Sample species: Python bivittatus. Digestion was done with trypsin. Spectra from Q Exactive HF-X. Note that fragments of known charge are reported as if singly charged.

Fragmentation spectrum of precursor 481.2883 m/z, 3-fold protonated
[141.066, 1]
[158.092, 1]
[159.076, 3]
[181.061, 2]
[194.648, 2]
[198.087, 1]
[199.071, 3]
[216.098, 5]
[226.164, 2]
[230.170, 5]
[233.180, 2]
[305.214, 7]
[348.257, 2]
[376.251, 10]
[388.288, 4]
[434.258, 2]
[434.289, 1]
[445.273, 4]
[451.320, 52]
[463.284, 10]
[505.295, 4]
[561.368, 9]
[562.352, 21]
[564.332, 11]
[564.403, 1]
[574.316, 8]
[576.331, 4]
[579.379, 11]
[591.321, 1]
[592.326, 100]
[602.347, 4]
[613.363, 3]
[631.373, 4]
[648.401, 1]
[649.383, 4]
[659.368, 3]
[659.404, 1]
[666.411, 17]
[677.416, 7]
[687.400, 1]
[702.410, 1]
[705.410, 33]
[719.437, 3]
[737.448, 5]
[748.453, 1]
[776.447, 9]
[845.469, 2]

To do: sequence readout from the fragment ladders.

At charge 3+, a precursor m/z of 481.2883 gives a neutral mass of 1440.843 Da.

y series | from C-terminus | start H2O + H+ (19.018):
y1 451.320: +432.302 = K(+304.21)
y2 579.379: +128.059 = Q
y3 666.411: +87.032 = S
y4 737.448: +71.037 = A
Subtract the last y ion from the whole peptide (MH+): 704.40 = a gap, left open

b ladder (N-terminus first), start = proton (1.007):
b1 376.251: +375.244 = A with the terminal +304.21
b2 463.284: +87.033 = S
b3 592.326: +129.042 = E
b4 705.410: +113.084 = L/I
b5 776.447: +71.037 = A
Remainder from the last b ion to MH+ minus water: 647.39 = a gap, left open

The matched peptide reads [+304.2071]-ASEIASQK[+304.2071] and has a calculated mass of 1440.843 Da. The masses do not tell L from I, so that choice is not read from the ladders.

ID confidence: 99%
Peak labels:
| m/z | ion |
|---|---|
| 592.326 | b3 |
| 451.320 | y1 |
| 705.410 | b4 |
| 562.352 | y2-NH3 |
| 666.411 | y3 |
| 564.332 | a3 |
| 579.379 | y2 |
| 463.284 | b2 |
| 376.251 | b1 |
| 776.447 | b5 |
| 561.368 | y2-H2O |
| 574.316 | b3-H2O |
| 305.214 | intact tag |
| 677.416 | a4 |
| 737.448 | y4 |
| 216.098 | int. SQ |
| 445.273 | b2-H2O |
| 649.383 | y3-NH3 |
| 719.437 | y4-H2O |
| 159.076 | int. AS |
| 845.469 | b6-H2O |
| 226.164 | y1++ |
| 348.257 | a1 |
| 748.453 | a5 |
| 434.289 | y1-NH3 |
| 648.401 | y3-H2O |
| 198.087 | int. SQ-H2O |
| 687.400 | b4-H2O |
| 141.066 | int. AS-H2O |